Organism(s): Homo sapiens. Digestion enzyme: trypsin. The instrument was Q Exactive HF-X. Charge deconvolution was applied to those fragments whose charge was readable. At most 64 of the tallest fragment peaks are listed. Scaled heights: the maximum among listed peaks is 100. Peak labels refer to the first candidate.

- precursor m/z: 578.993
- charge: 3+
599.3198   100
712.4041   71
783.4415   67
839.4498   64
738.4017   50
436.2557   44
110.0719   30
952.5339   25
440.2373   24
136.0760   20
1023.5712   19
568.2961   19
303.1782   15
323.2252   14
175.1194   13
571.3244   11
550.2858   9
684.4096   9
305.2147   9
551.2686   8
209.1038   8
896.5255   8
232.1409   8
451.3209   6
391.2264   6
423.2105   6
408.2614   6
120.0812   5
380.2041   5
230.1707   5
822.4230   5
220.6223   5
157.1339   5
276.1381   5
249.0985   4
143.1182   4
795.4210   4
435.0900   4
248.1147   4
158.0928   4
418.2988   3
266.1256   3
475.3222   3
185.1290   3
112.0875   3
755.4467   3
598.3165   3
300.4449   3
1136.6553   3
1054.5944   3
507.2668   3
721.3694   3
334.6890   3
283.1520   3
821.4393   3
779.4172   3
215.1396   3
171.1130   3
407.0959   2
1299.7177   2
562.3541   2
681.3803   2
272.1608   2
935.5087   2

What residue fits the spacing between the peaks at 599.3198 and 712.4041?
A gap of 113.0843 fits leucine or isoleucine (L/I), residue mass 113.0841.

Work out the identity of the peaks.
y1 +R	175.1194
y2 +G	232.1409
y3 +A	303.1782
y4 +H	440.2373
y4++	220.6223
y5 +Q	568.2961
y6 +L	681.3803
y7 +G	738.4017
y8 +T	839.4498
y9 +L	952.5339
y10 +A	1023.5712
y11 +I	1136.6553
y12 +Y	1299.7177
b1 +(+304.21)-M	436.2557
b2 +Y	599.3198
b3 +I	712.4041
b4 +A	783.4415
b5 +L	896.5255
b7 +TG	1054.5944
y1-NH3	158.0928
y4-NH3	423.2105
y5-NH3	551.2686
y5-NH3++	276.1381
y7-NH3	721.3694
y8-H2O	821.4393
y8-NH3	822.4230
y9-NH3	935.5087
a1	408.2614
a2	571.3244
a3	684.4096
a4	755.4467
internal GL-CO	143.1182
internal IA-CO	157.1339
internal GL	171.1130
internal IA	185.1290
internal HA	209.1038
internal LT	215.1396
internal QH	266.1256
internal LTG	272.1608
immonium H	110.0719
immonium R-NH3	112.0875
immonium Y	136.0760
whole tag	305.2147

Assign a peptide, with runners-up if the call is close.
(+304.21)-MYIALTGLQHAGR (prob. 99%)

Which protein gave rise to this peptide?
Complex I assembly factor ACAD9, mitochondrial (ACAD9, Q9H845), residues 434 to 446.